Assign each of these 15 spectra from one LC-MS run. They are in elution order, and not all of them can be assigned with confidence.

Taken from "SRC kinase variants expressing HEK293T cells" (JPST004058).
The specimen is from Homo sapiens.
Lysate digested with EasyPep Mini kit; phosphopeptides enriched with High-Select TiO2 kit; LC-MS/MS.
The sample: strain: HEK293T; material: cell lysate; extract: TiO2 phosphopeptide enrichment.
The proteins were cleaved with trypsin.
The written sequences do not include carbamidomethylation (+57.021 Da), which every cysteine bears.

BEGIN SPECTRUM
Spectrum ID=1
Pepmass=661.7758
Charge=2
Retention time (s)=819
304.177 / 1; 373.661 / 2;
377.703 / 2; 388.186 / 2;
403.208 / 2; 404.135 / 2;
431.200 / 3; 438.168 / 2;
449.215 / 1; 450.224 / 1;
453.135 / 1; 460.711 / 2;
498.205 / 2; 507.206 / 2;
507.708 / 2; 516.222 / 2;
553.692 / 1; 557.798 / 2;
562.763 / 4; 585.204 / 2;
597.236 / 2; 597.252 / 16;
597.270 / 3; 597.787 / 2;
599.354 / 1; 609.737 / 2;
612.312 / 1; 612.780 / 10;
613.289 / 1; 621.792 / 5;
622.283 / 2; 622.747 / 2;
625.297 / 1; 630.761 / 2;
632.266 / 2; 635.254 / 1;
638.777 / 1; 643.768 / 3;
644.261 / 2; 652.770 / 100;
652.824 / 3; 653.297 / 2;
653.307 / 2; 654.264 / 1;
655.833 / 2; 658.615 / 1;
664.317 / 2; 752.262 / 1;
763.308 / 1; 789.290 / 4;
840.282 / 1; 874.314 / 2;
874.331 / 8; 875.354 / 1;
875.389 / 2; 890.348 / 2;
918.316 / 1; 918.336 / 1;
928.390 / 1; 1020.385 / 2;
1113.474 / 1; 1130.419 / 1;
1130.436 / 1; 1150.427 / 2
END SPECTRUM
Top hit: EYRPY(+79.97)ETER 0.98
Formula: C54H80N15O22P | Monoisotopic mass: 1321.5340 Da | Share of listed intensity explained: 61% | From protein: Intracellular hyaluronan-binding protein 4 (HABP4, Q5JVS0) | Position in protein: 150-158
Assignments: 874.331 -> y6, 597.252 -> y8++, 449.215 -> b3, 789.290 -> b5, 918.336 -> b6, 388.186 -> y3-NH3, 507.206 -> y7-NH3++, 431.200 -> b3-H2O, 1130.419 -> b8-H2O, 890.348 -> a6, 612.780 -> p-H3PO4++, 652.770 -> p-H2O++

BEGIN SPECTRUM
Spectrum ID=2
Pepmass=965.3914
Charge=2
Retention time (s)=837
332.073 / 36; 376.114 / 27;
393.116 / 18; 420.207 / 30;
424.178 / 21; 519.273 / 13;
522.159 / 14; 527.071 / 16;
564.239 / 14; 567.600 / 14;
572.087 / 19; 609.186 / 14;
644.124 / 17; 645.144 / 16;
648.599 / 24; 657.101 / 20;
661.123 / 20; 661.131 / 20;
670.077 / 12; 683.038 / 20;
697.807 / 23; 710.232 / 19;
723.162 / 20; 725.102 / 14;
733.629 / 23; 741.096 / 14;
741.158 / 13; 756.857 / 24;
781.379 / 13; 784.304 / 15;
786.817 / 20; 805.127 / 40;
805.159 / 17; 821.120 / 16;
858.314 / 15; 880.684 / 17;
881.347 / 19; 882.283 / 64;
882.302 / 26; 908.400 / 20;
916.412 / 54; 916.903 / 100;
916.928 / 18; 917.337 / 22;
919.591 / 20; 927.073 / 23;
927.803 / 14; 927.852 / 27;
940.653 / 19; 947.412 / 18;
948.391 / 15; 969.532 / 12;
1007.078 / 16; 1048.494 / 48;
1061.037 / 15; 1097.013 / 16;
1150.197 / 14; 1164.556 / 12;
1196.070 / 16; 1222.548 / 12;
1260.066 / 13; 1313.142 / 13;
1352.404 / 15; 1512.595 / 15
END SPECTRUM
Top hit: S(+79.97)PQESTGDPGNSSSVSEGK 0.85
Formula: C72H117N22O38P | Monoisotopic mass: 1928.7637 Da | Share of listed intensity explained: 24% | From protein: Zinc finger transcription factor Trps1 (TRPS1, Q9UHF7) | Position in protein: 1041-1059
Assignments: 420.207 -> y4, 519.273 -> y5, 1048.494 -> y11, 393.116 -> b3, 522.159 -> b4, 609.186 -> b5, 710.232 -> b6, 882.283 -> b8, 424.178 -> b4-H3PO4, 784.304 -> b8-H3PO4, 881.347 -> b9-H3PO4, 916.412 -> p-H3PO4++

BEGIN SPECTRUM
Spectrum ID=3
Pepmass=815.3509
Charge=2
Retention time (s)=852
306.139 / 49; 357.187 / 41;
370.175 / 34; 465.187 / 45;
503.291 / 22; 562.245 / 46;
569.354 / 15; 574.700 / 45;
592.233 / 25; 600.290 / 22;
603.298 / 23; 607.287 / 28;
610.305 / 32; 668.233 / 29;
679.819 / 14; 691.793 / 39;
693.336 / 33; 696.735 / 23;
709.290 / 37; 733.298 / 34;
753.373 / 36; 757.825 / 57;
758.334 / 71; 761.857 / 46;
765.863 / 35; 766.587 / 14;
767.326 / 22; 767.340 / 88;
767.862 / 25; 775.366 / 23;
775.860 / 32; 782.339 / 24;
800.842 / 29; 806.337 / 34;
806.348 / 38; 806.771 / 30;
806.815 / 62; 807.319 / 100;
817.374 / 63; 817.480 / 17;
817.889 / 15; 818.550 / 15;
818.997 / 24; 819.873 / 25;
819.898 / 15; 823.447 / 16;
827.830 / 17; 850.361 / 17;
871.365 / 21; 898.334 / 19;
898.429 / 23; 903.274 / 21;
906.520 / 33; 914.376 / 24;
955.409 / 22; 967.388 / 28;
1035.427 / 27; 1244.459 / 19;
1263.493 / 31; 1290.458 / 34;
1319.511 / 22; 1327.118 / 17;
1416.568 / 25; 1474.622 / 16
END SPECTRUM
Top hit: RGPGYTS(+79.97)APTEEER 0.40 / RGPGY(+79.97)TSAPTEEER 0.25 / RGPGYT(+79.97)SAPTEEER 0.10 / RGPGYTSAPT(+79.97)EEER 0.10
The fragments leave the site open.
From protein: Isoform 4 of Fragile X messenger ribonucleoprotein 1 (FMR1, Q06787-5) | Position in protein: 484-497
Assignments for the first candidate: 562.245 -> y4, 1319.511 -> y11, 1416.568 -> y12, 967.388 -> b9, 1244.459 -> y10-H2O, 806.348 -> p-H2O++

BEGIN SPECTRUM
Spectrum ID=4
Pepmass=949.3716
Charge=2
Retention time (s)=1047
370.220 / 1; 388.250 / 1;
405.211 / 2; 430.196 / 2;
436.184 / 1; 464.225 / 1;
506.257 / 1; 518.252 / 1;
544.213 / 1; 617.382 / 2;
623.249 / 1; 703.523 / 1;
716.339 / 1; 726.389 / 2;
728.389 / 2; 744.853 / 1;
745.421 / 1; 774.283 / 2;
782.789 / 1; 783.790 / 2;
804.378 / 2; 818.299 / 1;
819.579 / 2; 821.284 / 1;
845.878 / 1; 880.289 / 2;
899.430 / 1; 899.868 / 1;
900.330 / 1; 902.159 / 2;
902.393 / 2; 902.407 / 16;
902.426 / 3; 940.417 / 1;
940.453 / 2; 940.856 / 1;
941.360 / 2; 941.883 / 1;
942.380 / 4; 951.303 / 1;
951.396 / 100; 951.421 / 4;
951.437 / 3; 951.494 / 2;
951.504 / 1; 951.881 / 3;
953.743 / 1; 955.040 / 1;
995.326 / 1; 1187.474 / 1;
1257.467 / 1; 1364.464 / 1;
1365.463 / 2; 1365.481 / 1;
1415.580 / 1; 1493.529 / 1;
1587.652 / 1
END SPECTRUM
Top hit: VYAAEPSNADDCY(+79.97)QSK 0.65 / VYAAEPSNADDCYQS(+79.97)K 0.25
The fragments leave the site open.
From protein: Serine racemase (SRR, Q9GZT4) | Position in protein: 206-221
Assignments for the first candidate: 880.289 -> y6, 995.326 -> y7, 1364.464 -> y11, 1493.529 -> y12, 782.789 -> y13++, 818.299 -> y14++, 405.211 -> b4, 774.283 -> y13-NH3++, 940.856 -> p-NH3++, 941.360 -> p-NH3++ isotope, 1365.463 -> y11 isotope

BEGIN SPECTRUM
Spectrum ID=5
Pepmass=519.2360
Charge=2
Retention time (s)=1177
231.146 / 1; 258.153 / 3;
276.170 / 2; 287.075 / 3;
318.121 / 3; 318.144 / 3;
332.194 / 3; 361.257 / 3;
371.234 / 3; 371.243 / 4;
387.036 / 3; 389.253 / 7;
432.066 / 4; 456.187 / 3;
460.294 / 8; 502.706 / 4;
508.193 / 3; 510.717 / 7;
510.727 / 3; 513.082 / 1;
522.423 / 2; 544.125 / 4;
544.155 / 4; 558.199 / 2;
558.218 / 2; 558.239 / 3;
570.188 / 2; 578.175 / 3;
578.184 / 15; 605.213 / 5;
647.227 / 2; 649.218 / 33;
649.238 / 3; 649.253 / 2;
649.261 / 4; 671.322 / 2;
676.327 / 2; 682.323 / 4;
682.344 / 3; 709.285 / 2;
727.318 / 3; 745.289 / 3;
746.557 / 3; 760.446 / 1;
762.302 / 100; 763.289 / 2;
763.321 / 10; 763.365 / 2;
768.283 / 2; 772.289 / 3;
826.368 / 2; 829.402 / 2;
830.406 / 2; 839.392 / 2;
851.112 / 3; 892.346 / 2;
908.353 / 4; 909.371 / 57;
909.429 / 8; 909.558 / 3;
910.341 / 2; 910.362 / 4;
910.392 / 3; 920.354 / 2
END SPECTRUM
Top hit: KFIAY(+79.97)CR 0.99
Formula: C44H69N12O13PS | Monoisotopic mass: 1036.4565 Da | Share of listed intensity explained: 58% | From protein: DNA replication licensing factor MCM5 (MCM5, P33992) | Position in protein: 561-567
Assignments: 578.175 -> y3, 649.218 -> y4, 762.302 -> y5, 909.371 -> y6, 276.170 -> b2, 389.253 -> b3, 460.294 -> b4, 318.121 -> y2-NH3, 892.346 -> y6-NH3, 371.243 -> b3-H2O, 361.257 -> a3, 510.717 -> p-NH3++

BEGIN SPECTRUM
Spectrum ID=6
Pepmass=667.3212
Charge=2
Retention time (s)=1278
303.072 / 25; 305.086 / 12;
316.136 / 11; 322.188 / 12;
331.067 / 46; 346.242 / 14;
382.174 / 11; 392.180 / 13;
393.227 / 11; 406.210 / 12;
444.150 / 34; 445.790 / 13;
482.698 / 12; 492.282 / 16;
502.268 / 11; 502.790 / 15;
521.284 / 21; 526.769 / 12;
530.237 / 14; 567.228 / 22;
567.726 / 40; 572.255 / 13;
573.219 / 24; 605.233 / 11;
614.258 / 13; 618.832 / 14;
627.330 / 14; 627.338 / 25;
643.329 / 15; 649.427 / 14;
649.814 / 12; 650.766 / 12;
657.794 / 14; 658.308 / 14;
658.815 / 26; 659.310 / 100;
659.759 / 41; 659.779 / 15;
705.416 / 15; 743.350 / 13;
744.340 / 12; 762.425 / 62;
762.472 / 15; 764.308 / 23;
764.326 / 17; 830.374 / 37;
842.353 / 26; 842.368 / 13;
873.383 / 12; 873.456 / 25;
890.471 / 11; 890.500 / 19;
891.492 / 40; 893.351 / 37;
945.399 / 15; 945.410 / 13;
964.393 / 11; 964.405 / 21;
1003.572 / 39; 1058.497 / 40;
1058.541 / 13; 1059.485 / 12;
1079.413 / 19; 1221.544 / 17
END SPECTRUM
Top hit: SY(+79.97)IQGGRPFTK 0.98
Formula: C57H89N16O19P | Monoisotopic mass: 1332.6228 Da | Share of listed intensity explained: 25% | From protein: Protein Wiz (WIZ, O95785) | Position in protein: 1454-1464
Assignments: 492.282 -> y4, 705.416 -> y6, 762.425 -> y7, 890.471 -> y8, 1003.572 -> y9, 331.067 -> b2, 444.150 -> b3, 842.353 -> b7, 873.456 -> y8-NH3, 303.072 -> a2, 658.308 -> p-H2O++, 658.815 -> p-NH3++

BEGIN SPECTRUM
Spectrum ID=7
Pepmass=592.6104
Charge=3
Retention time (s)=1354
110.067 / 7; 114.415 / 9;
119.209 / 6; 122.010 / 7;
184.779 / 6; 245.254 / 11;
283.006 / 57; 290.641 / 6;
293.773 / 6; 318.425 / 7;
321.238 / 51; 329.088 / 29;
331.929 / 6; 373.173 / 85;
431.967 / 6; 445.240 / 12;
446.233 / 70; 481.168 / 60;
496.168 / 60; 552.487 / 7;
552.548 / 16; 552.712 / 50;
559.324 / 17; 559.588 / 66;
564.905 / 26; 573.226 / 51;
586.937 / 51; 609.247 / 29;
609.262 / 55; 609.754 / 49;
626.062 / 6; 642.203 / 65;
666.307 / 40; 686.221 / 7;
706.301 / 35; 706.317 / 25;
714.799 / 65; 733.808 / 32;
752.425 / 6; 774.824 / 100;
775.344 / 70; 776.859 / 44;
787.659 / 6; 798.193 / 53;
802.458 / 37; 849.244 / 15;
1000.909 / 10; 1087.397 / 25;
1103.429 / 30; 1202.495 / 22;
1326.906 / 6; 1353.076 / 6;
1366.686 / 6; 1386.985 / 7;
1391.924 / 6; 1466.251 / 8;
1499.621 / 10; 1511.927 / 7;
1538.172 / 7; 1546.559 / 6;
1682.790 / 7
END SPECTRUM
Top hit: VKHDDHY(+79.97)ELIVDGR 0.90
Formula: C74H115N22O27P | Monoisotopic mass: 1774.8040 Da | Share of listed intensity explained: 28% | From protein: Transcriptional regulator Kaiso (ZBTB33, Q86T24) | Position in protein: 478-491
Assignments: 446.233 -> y4, 559.324 -> y5, 706.301 -> y11++, 774.824 -> y12++, 559.588 -> y13+++, 552.712 -> b8++, 609.247 -> b9++, 1087.397 -> b8-NH3, 706.317 -> b11-H2O++, 586.937 -> p-NH3+++

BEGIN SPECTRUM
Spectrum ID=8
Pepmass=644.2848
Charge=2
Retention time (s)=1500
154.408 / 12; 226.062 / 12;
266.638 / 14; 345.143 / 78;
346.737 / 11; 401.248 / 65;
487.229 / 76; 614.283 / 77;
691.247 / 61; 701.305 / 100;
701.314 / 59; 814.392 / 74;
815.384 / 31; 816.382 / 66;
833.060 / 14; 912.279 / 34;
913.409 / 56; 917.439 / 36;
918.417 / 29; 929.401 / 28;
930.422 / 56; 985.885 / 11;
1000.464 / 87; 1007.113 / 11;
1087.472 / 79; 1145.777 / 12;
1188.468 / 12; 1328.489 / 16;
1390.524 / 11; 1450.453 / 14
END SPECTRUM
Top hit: EASADLSPY(+79.97)VR 0.99
Formula: C52H83N14O22P | Monoisotopic mass: 1286.5544 Da | Share of listed intensity explained: 36% | From protein: AP-3 complex subunit beta-1 (AP3B1, O00203) | Position in protein: 157-167
Assignments: 701.305 -> y5, 814.392 -> y6, 929.401 -> y7, 1000.464 -> y8, 1087.472 -> y9, 345.143 -> int. ASAD

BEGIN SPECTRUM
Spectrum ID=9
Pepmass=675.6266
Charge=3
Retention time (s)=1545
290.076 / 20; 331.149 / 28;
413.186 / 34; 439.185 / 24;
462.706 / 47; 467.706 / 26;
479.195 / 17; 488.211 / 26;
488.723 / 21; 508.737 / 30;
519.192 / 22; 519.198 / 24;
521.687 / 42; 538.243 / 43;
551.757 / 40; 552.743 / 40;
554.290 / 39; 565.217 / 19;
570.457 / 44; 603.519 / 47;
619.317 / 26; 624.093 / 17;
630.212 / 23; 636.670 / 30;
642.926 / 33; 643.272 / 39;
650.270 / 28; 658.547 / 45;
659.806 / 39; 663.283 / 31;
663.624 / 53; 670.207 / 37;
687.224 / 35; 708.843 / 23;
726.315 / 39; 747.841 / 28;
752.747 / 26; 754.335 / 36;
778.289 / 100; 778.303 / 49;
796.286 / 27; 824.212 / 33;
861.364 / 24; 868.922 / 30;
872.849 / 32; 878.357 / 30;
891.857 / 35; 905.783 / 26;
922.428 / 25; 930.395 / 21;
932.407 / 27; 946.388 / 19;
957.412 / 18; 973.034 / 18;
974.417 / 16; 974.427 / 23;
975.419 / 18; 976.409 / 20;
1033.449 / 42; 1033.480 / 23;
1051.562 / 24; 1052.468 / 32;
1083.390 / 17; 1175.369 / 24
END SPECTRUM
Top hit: ECLQHPGGATPVCVY(+79.97)TR 0.90
Formula: C82H130N25O29PS2 | Monoisotopic mass: 2023.8645 Da | Share of listed intensity explained: 21% | From protein: Tether containing UBX domain for GLUT4 (ASPSCR1, Q9BZE9) | Position in protein: 126-142
Assignments: 519.198 -> y3, 778.289 -> y5, 439.185 -> y6++, 974.417 -> y7, 538.243 -> y8++, 747.841 -> y13++, 290.076 -> b2, 479.195 -> y7-NH3++, 650.270 -> b5-H2O, 861.364 -> b8-H2O, 932.407 -> b9-H2O, 1033.449 -> b10-H2O, 975.419 -> y7 isotope

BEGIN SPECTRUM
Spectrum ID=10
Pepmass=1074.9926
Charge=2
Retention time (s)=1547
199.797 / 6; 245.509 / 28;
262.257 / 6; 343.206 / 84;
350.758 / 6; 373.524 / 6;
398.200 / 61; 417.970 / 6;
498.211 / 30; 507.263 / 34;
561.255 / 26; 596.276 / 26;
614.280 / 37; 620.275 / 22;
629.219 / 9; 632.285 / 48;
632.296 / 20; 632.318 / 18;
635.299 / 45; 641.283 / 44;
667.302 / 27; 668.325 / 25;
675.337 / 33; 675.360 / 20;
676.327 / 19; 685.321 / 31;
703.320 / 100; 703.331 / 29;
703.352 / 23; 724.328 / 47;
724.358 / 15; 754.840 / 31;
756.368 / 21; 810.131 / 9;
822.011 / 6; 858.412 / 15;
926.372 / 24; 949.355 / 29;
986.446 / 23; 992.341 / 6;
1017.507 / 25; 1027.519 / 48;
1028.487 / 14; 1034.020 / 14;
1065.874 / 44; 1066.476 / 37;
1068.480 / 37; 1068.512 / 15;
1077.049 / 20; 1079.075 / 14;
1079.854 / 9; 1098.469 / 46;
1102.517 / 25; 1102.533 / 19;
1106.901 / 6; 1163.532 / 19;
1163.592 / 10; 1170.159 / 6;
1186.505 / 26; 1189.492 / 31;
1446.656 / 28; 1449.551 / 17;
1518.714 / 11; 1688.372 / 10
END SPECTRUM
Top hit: EASTTAAAPGEETS(+79.97)PVQVPAR 0.80 / EASTTAAAPGEET(+79.97)SPVQVPAR 0.10
The fragments leave the site open.
From protein: snRNA-activating protein complex subunit 4 (SNAPC4, Q5SXM2) | Position in protein: 613-633
Assignments for the first candidate: 343.206 -> y3, 1163.532 -> y10, 1446.656 -> y13, 561.255 -> b6, 632.285 -> b7, 703.331 -> b8, 986.446 -> b11, 614.280 -> b7-H2O, 685.321 -> b8-H2O, 1066.476 -> p-NH3++

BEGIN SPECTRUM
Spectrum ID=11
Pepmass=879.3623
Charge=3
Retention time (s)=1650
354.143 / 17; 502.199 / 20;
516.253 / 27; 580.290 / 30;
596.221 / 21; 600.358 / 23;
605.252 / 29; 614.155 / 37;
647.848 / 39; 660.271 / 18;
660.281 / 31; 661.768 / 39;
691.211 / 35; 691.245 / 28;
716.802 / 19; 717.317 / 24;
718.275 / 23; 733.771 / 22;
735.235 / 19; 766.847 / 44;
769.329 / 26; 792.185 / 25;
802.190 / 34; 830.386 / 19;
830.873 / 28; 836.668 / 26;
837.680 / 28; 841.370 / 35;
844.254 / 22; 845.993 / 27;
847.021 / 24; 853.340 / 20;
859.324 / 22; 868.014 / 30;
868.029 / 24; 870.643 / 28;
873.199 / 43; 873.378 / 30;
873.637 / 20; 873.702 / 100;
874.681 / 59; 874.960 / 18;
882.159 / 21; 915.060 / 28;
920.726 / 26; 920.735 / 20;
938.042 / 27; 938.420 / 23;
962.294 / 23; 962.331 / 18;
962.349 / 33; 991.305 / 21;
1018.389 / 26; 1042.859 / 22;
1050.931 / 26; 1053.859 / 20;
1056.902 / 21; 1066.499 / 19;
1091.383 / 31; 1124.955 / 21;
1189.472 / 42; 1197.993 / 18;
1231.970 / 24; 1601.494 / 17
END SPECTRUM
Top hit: QNQFY(+79.97)DTQVIKQENESGY(+79.97)ER 0.85 / QNQFY(+79.97)DTQVIKQENES(+79.97)GYER 0.05
The fragments leave the site open.
Formula: C106H160N30O45P2 | Monoisotopic mass: 2635.0629 Da | Share of listed intensity explained: 16% | From protein: Heterogeneous nuclear ribonucleoprotein U-like protein 1 (HNRNPUL1, Q9BUJ2) | Position in protein: 107-126
Assignments for the first candidate: 691.245 -> y5, 596.221 -> y9++, 660.271 -> y10++, 716.802 -> y11++, 830.386 -> y13++, 938.420 -> y15++, 1050.931 -> y16-H2O++, 1124.955 -> y17-NH3++, 354.143 -> b3-NH3, 873.702 -> p-NH3+++

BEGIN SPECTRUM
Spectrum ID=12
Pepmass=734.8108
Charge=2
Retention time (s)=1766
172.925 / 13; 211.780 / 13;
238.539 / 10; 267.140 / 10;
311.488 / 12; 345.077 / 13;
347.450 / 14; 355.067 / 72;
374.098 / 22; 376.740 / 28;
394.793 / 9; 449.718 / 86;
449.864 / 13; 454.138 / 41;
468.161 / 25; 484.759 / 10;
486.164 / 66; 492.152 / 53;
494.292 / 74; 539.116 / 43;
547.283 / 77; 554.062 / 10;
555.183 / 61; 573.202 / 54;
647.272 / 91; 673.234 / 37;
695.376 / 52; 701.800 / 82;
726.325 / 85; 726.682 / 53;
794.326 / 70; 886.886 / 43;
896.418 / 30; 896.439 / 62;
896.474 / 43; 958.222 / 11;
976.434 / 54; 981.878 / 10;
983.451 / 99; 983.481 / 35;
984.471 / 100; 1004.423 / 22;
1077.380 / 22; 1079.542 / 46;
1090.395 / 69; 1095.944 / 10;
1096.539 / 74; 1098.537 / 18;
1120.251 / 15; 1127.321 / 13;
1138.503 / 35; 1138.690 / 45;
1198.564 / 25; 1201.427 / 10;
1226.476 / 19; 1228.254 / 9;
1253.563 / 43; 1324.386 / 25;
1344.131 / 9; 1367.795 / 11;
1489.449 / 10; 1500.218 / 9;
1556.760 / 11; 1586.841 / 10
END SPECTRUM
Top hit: EY(+79.97)ISCQNTVFK 0.90
Formula: C61H94N15O23PS | Monoisotopic mass: 1467.6105 Da | Share of listed intensity explained: 25% | From protein: CASP8-associated protein 2 (CASP8AP2, Q9UKL3) | Position in protein: 1583-1593
Assignments: 494.292 -> y4, 896.439 -> y7, 983.451 -> y8, 1096.539 -> y9, 486.164 -> b3, 573.202 -> b4, 355.067 -> b2-H2O, 468.161 -> b3-H2O, 555.183 -> b4-H2O

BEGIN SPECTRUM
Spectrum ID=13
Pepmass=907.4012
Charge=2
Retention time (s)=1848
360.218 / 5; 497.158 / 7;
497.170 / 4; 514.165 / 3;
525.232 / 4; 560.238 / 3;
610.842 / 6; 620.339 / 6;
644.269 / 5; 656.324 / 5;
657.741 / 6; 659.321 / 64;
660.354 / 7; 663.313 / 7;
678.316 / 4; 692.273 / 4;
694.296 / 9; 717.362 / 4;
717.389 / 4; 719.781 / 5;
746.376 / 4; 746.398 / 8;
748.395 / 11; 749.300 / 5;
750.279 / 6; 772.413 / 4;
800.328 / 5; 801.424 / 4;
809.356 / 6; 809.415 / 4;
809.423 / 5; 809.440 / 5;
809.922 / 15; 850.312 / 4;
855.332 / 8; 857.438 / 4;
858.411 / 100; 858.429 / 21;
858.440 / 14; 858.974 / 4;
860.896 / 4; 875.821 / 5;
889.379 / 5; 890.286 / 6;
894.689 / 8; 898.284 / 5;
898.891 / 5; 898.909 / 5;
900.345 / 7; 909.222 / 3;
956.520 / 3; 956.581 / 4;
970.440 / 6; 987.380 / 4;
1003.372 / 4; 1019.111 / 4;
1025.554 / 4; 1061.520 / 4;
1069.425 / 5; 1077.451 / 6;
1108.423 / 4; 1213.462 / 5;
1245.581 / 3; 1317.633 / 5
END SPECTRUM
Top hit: TLS(+79.97)DPPS(+79.97)PLPHGPPNK 0.50 / T(+79.97)LSDPPS(+79.97)PLPHGPPNK 0.40
The fragments leave the site open.
From protein: Arf-GAP with SH3 domain, ANK repeat and PH domain-containing protein 1 (ASAP1, Q9ULH1) | Position in protein: 837-852
Assignments for the first candidate: 746.398 -> y7, 956.520 -> y9, 1317.633 -> y12, 659.321 -> y12++, 800.328 -> y14++, 497.170 -> b4, 1025.554 -> y10-H3PO4, 970.440 -> b9-H3PO4, 719.781 -> b13-H2O++, 858.411 -> p-H3PO4++, 898.891 -> p-NH3++

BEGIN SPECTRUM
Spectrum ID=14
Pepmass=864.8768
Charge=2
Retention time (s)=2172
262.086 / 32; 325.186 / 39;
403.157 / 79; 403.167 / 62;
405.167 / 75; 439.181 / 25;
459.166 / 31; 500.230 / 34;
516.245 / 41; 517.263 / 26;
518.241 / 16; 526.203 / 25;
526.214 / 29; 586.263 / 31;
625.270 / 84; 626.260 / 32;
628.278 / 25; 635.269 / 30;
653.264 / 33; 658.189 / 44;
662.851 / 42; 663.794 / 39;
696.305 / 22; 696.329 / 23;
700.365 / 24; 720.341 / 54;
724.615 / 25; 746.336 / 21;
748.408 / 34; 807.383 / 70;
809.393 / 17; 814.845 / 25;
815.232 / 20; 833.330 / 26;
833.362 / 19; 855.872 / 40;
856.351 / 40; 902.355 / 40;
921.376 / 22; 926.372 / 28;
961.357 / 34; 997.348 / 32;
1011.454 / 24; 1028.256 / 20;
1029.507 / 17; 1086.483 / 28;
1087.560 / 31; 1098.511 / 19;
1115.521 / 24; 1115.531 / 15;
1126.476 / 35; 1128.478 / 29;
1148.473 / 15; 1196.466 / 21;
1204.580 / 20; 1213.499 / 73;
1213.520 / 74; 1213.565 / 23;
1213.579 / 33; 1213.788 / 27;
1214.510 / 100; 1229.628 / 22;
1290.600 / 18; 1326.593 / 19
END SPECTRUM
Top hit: CELLSDDSLAVSS(+79.97)PR 0.80 / CELLSDDSLAVS(+79.97)SPR 0.15
The fragments leave the site open.
From protein: Acylamino-acid-releasing enzyme (APEH, P13798) | Position in protein: 292-306
Assignments for the first candidate: 526.203 -> y4, 625.270 -> y5, 696.305 -> y6, 809.393 -> y7, 1011.454 -> y9, 1126.476 -> y10, 1213.499 -> y11, 1326.593 -> y12, 663.794 -> y12++, 720.341 -> y13++, 403.167 -> b3, 516.245 -> b4, 833.330 -> b7, 1290.600 -> b12, 1115.531 -> y11-H3PO4, 1196.466 -> y11-NH3, 902.355 -> b8-H2O, 1086.483 -> b10-H2O, 262.086 -> a2, 855.872 -> p-H2O++, 856.351 -> p-NH3++

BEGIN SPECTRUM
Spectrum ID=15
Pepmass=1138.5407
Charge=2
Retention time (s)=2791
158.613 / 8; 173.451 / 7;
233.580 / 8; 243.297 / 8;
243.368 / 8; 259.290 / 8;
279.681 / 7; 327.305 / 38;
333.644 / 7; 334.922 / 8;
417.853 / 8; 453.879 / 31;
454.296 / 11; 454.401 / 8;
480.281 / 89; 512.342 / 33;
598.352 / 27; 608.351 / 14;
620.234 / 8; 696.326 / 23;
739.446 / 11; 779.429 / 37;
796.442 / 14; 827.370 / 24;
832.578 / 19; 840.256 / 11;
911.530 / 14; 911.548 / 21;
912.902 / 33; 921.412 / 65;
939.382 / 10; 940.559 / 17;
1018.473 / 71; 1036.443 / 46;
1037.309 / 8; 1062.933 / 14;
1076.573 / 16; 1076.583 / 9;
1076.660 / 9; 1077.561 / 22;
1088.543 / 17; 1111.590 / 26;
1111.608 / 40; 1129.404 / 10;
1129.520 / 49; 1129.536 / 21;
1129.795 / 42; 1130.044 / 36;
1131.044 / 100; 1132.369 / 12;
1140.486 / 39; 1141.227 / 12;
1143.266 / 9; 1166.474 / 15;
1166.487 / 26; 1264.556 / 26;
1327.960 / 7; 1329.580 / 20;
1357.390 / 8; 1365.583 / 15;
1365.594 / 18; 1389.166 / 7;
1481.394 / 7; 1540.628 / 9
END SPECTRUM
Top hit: QILVGDIGDTVEDPY(+79.97)TSFVK 0.90
Formula: C99H155N22O37P | Monoisotopic mass: 2275.0661 Da | Share of listed intensity explained: 30% | From protein: Cofilin-2 (CFL2, Q9Y281) | Position in protein: 54-73
Assignments: 480.281 -> y4, 921.412 -> y7, 1036.443 -> y8, 1264.556 -> y10, 1365.594 -> y11, 454.296 -> b4, 739.446 -> b7, 796.442 -> b8, 1111.608 -> b11, 608.351 -> b6-H2O, 779.429 -> b8-NH3, 1129.536 -> p-H2O++, 1130.044 -> p-NH3++